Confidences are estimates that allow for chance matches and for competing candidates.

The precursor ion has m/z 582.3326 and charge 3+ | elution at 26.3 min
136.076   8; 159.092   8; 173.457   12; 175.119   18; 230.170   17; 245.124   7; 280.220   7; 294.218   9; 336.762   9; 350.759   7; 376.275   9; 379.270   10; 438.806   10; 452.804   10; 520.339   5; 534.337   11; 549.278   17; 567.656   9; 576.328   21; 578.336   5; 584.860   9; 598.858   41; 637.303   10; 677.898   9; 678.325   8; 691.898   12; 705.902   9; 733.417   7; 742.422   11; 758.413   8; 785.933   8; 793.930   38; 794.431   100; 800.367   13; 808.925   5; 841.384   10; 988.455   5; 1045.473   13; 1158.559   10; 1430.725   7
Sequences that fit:
1. [TMT6plex]-K[TMT6plex]LGFYEWTSR [confident]
Modifications: a TMT 6/10/11-plex tag on the N-terminus and a TMT 6/10/11-plex tag on K1; Molecular formula: C77[13C]8H127N17[15N]2O20; Theoretical neutral mass: 1743.9714 Da; Precursor error: +2.6 ppm; Bonds covered: 9 of 9; Source protein: Alpha-galactosidase A (GLA, P06280); Position in protein: 393-402; Organism: Homo sapiens
Interpreted peaks:
ion	m/z
y(1)	175.119
y(4)	549.278
y(5)	678.325
y(6)	841.384
y(7)	988.455
y(8)	1045.473
y(9)	1158.559
b(1)^2+	294.218
b(2)^2+	350.759
b(3)^2+	379.270
b(4)^2+	452.804
b(5)^2+	534.337
b(6)^2+	598.858
b(7)^2+	691.898
b(8)^2+	742.422
b(9)^2+	785.933
y(2)-17	245.124
b(8)-18^2+	733.417
p-18^3+	576.328
immonium Y	136.076
immonium W	159.092
intact tag	230.170

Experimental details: The sample was prepared from Homo sapiens. Conditions of this sample: material: sperm from semen; clinical group: normal. The peptides result from digestion with trypsin. Tandem mass spectra were obtained on Orbitrap Fusion by means of HCD fragmentation.